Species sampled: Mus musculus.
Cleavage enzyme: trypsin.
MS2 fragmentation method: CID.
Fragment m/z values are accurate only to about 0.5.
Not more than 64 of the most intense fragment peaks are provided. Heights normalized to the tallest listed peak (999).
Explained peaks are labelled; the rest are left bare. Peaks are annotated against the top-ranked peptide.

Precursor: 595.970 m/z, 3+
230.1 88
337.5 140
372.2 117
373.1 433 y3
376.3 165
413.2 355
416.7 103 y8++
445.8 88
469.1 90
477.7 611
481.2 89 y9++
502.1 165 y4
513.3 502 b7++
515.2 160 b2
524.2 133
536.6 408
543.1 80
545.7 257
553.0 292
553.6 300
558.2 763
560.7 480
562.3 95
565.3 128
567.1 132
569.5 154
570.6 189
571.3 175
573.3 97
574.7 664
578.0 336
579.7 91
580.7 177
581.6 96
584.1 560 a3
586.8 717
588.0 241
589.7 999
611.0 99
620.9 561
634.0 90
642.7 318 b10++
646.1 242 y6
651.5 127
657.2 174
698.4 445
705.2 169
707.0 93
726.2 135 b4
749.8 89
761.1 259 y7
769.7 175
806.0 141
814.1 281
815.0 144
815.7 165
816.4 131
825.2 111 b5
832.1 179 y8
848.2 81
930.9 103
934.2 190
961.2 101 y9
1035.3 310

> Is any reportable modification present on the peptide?
Yes. To report: a TMT 6/10/11-plex tag on the N-terminus.

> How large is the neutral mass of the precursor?
Computed: 1784.888 Da. Method: (m/z − 1.00728) × 3.

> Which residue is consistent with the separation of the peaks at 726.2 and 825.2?
Spacing 99.0 -> valine (V), residue mass 99.1.

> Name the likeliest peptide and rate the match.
{"[TMT6plex]-VWPNVEADGSEPTR": "99%"}

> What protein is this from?
Phosphatidylinositol 3-kinase catalytic subunit type 3 (Pik3c3, Q6PF93), residues 145 to 158.

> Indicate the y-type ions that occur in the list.
y3, y4, y6, y7, y8 and y9.

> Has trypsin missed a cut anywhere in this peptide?
No missed sites.

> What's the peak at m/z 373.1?
m/z 373.1: y3, the last 3 residues (PTR), charge 1+.